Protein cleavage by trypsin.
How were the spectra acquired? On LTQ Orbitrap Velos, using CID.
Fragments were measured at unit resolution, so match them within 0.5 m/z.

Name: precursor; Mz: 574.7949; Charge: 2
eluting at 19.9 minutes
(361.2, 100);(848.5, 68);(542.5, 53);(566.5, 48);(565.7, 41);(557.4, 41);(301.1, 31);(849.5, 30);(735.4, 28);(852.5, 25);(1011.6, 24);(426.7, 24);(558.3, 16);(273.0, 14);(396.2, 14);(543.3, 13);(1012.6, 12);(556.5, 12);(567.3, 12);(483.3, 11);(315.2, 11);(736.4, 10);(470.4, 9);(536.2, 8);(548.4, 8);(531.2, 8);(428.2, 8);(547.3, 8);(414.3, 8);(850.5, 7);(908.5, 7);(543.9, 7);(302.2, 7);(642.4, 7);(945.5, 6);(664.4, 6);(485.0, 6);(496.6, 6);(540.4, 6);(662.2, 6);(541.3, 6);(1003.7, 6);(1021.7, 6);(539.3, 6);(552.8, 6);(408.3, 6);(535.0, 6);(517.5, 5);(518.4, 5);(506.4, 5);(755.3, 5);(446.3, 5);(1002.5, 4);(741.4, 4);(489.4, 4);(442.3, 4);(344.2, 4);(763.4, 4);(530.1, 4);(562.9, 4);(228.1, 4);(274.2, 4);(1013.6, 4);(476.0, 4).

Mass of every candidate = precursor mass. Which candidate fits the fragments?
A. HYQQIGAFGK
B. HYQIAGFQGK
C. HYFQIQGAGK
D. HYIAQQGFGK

D, peptide HYIAQQGFGK. Matched fragment ions of the b and y series: 8 for A, 9 for B, 6 for C and 13 for D.

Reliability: confident
Fragment matches:
m/z 273.0: a2
m/z 301.1: b2
m/z 396.2: b3-H2O
m/z 408.3: y4
m/z 414.3: b3
m/z 506.4: y9++
m/z 536.2: y5
m/z 565.7: precursor-H2O++
m/z 664.4: y6
m/z 735.4: y7
m/z 736.4: y7 isotope
m/z 741.4: b6
m/z 848.5: y8
m/z 849.5: y8 isotope
m/z 945.5: b8
m/z 1002.5: b9
m/z 1011.6: y9
m/z 1012.6: y9 isotope